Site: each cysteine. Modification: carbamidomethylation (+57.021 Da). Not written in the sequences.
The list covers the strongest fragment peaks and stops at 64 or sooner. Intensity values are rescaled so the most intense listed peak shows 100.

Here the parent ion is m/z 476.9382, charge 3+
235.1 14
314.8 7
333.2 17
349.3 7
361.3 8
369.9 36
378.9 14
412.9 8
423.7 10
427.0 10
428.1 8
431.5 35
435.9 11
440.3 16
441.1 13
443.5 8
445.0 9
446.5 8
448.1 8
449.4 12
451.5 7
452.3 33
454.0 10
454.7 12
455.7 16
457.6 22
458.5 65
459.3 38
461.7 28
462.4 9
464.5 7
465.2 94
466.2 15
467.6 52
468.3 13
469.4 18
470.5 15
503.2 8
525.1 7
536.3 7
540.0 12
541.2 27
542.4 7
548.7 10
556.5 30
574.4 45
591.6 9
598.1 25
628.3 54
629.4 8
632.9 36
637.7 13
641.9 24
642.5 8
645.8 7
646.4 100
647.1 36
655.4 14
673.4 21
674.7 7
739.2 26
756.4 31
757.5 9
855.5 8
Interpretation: HPLLLVQSAHGEK
Confidence: 99%
Runners-up: nothing close
Mass error: +3.0 ppm
Matched intensity: 41%
Bonds covered: 8 of 12
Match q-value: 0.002
Species: Saccharomyces cerevisiae
Measured neutral mass: 1427.793 Da
Ions assigned:
  235.1 b_2
  314.8 y_6++
  333.2 y_3
  378.9 y_7++
  431.5 y_12+++
  435.9 b_8-H2O++
  445.0 b_8++
  540.0 b_10-H2O++
  541.2 y_5
  542.4 y_5 isotope
  548.7 b_10++
  574.4 b_5
  598.1 y_11++
  628.3 y_6
  629.4 y_6 isotope
  632.9 b_12-H2O++
  641.9 b_12++
  646.4 y_12++
  655.4 b_6-H2O
  673.4 b_6
  756.4 y_7
  757.5 y_7 isotope
  855.5 y_8

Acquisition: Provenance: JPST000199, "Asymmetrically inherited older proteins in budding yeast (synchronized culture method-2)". Taxonomy: Saccharomyces cerevisiae. Digestion was done with trypsin. The peptides were measured on LTQ Orbitrap. Fragment tolerance: 0.5 m/z.